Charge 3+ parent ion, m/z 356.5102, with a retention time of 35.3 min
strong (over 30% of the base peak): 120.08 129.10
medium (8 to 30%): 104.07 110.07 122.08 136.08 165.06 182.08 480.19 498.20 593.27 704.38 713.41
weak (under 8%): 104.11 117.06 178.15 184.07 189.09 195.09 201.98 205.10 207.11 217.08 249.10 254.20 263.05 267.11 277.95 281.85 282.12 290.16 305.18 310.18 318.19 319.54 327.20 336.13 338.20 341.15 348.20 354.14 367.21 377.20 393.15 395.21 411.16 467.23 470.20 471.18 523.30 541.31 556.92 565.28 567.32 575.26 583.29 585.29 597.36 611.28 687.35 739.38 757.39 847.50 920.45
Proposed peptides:
1. FSEHGSLKY: near certain
Modified residues: none
Elemental formula: C49H70N12O15
Calculated mass: 1066.5084 Da
Mass error: +0.4 ppm
Precursor neutral mass: 1066.509 Da
Order taken from the database: S2-E3, G5-L7
What each peak is: 182.08: y_1 | 310.18: y_2 | 567.32: y_5 | 704.38: y_6 | 920.45: y_8 | 687.35: y_6-NH3 | 207.11: a_2 | 282.12: int. HGS | 336.13: int. SEH-H2O | 354.14: int. SEH | 395.21: int. HGSL | 411.16: int. SEHG | 110.07: H immonium | 120.08: F immonium | 136.08: Y immonium

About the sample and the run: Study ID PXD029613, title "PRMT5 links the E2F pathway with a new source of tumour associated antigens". Species sampled: Homo sapiens. The sample: strain: HCT116; material: colon cancer cells. The spectra come from peptides that were not subjected to protease digestion. Spectra from Orbitrap Fusion Lumos.